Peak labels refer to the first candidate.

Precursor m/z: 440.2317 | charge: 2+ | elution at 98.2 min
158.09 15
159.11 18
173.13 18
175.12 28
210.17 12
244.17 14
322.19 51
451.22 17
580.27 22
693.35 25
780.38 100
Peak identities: 158.09: y1-NH3; 159.11: a2; 175.12: y1; 322.19: y2; 451.22: y3; 580.27: y4; 693.35: y5; 780.38: y6
ID: VSLEEFR
Estimated probability: 0.99
Lower-ranked matches: none found
Elemental formula: C39H62N10O13 | Monoisotopic mass: 878.4498 Da | Precursor error: -1.1 ppm | Explained intensity: 86% | Bond coverage: 6 of 6 | Observed mass: 878.449 Da | Order not fixed by the main ion series: none

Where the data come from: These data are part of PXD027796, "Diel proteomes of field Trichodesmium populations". Field populations of the nitrogen-fixing cyanobacterium Trichodesmium were sampled over a diel cycle in the subtropical Atlantic to follow day-night oscillations of the proteome. Colonies were collected in biological triplicate at several time points, and the study asks how photosynthesis and nitrogen fixation can occur together during the day. Conditions of this sample: organism: Trichodesmium; material: colonies of mixed morphology; setting: open ocean surface, subtropical Atlantic; extract: SDS protein extract, tryptic digest. Proteins were digested with trypsin. The mass spectrometer was Q Exactive HF.